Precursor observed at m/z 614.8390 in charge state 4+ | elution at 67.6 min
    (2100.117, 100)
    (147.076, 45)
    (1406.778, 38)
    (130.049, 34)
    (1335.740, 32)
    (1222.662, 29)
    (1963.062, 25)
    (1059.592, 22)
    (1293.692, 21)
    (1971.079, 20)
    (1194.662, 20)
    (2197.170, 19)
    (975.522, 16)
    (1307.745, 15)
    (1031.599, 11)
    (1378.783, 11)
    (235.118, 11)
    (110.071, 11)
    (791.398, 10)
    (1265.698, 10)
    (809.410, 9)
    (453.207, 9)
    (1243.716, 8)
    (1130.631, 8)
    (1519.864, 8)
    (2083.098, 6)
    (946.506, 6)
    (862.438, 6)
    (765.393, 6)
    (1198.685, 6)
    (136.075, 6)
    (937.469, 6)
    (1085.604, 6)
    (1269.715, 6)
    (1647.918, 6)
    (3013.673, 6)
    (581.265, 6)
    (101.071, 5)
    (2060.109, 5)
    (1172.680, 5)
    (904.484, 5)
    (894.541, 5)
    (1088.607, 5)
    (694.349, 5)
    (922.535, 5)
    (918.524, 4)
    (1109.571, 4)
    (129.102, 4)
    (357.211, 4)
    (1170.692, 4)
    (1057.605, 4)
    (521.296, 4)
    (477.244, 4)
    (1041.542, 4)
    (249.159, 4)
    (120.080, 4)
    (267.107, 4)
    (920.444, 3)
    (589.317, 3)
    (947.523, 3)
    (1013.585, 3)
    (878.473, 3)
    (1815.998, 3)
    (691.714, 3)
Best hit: HPPEKPLFLYLALQSVHEPLQ, probability 0.99
Precursor mass error: +0.2 ppm
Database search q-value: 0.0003
From protein: ARSB protein (ARSB, A6QLZ3)
Position in protein: 226-246
Measured neutral mass: 2455.327 Da
Order taken from the database: H1-P2, P3-F8, S15-H17
Identified fragments: 147.08 [y1], 357.21 [y3], 809.41 [y7], 937.47 [y8], 235.12 [b2], 946.51 [b8], 1059.59 [b9], 1222.66 [b10], 1335.74 [b11], 1406.78 [b12], 1519.86 [b13], 1647.92 [b14], 1971.08 [b17], 2100.12 [b18], 2197.17 [b19], 130.05 [y1-NH3], 791.40 [y7-H2O], 920.44 [y8-NH3], 521.30 [b9-H2O²⁺], 1816.00 [b16-H2O], 2083.10 [b18-NH3], 1031.60 [a9], 1194.66 [a10], 1307.75 [a11], 1378.78 [a12], 267.11 [HE internal], 453.21 [SVHE internal], 477.24 [HEPL internal], 101.07 [Q immonium], 110.07 [H immonium], 120.08 [F immonium], 136.08 [Y immonium]

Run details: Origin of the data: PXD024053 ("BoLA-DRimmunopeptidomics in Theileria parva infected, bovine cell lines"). The biological source of the sample is Bos taurus. Cell lysis, BoLA-I depletion then BoLA-DR immunoaffinity capture (ILA-21), acid elution, RP-HPLC fractionation with odd/even pooling; nanoLC-MS/MS on PepMap C18, HCD top20 on Orbitrap Fusion Lumos or Q Exactive HF-X. No protease digestion was performed before the peptides were measured.